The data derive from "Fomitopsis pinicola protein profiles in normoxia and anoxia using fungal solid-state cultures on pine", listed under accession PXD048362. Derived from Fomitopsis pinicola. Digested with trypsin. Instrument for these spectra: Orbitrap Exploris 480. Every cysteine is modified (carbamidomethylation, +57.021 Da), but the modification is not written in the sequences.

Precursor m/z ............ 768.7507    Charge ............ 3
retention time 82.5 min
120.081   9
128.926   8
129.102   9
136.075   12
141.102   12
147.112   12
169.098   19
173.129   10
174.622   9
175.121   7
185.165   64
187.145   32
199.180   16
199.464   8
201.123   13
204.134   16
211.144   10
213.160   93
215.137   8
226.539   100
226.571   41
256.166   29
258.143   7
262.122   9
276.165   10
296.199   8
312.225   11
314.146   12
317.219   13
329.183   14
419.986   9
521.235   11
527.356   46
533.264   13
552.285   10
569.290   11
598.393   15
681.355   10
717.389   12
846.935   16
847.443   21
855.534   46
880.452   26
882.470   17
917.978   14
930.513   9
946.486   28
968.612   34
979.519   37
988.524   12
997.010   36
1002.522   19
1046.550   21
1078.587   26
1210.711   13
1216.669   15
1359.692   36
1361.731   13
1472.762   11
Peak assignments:
immonium Y	136.075
int. VT-CO	173.129
y1	175.121
a2	185.165
int. VT	201.123
b2	213.160
int. VTG	258.143
y2	276.165
b3	312.225
int. VTGA	329.183
y4	533.264
y6	717.389
y15^2+	846.935
y15^2+ M+1	847.443
y7	880.452
y16^2+	882.470
y17^2+	917.978
y18^2+	946.486
y8	979.519
y19^2+	997.010
y20^2+	1046.550
y9	1078.587
y12	1359.692
y13	1472.762
Shortlist:
#1 VLVTGAAGYIGSHVVYALQETR, probability 99%
Formula: C104H166N28O31; Calculated monoisotopic mass: 2303.2274 Da; Share of listed intensity explained: 46%; Bond coverage: 15 of 21; Order taken from the database: V1-L2, G8-Y9, G11-H13, A17-L18, Q19-E20
Likely co-fragmented peptide: AALANQISGLAPLLGK, charge 2, m/z 768.96; its peaks: y1 147.112, y2 204.134, b3 256.166, y3 317.219, y5 527.356, y6 598.393, y9 855.534, y10 968.612, y12 1210.711